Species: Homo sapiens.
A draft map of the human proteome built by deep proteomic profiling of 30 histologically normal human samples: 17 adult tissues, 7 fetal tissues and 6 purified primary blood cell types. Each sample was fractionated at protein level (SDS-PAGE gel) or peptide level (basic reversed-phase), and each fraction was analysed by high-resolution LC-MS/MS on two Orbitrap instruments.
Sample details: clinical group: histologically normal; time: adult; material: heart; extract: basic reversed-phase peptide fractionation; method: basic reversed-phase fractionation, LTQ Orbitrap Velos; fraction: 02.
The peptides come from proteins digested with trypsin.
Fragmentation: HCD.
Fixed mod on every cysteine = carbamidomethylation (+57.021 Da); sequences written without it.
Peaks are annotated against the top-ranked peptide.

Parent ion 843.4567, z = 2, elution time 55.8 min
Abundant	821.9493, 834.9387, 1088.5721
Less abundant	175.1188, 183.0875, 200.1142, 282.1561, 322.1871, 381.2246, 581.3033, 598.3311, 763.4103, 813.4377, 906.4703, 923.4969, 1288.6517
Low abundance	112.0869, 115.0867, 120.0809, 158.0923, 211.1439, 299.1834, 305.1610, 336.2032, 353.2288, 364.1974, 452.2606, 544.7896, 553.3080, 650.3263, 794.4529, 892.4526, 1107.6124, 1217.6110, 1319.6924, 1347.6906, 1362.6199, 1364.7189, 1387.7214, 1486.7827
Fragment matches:
175.1188,y1
322.1871,y2
650.3263,y5
763.4103,y6
892.4526,y7
1088.5721,y9
544.7896,y9++
1217.6110,y10
1288.6517,y11
1387.7214,y12
1486.7827,y13
200.1142,b1
299.1834,b2
598.3311,b5
794.4529,b7
923.4969,b8
1107.6124,b10
1364.7189,b12
158.0923,y1-NH3
305.1610,y2-NH3
282.1561,b2-NH3
381.2246,b3-NH3
452.2606,b4-NH3
581.3033,b5-NH3
906.4703,b8-NH3
1347.6906,b12-NH3
834.9387,precursor-NH3++
112.0869,R-NH3 immonium
120.0809,F immonium
Sequence: [+43.0058]-RVVAEPVELAQEFR
Est. probability: 0.99
Next best: none found
Modifications: carbamylation on the N-terminus
Monoisotopic mass: 1684.8897 Da
Intensity explained: 76%
Bond coverage: 11 of 13
Source protein: NADH dehydrogenase [ubiquinone] iron-sulfur protein 3, mitochondrial (NDUFS3, O75489)
Order not shown by the fragments: P6-V7, Q11-E12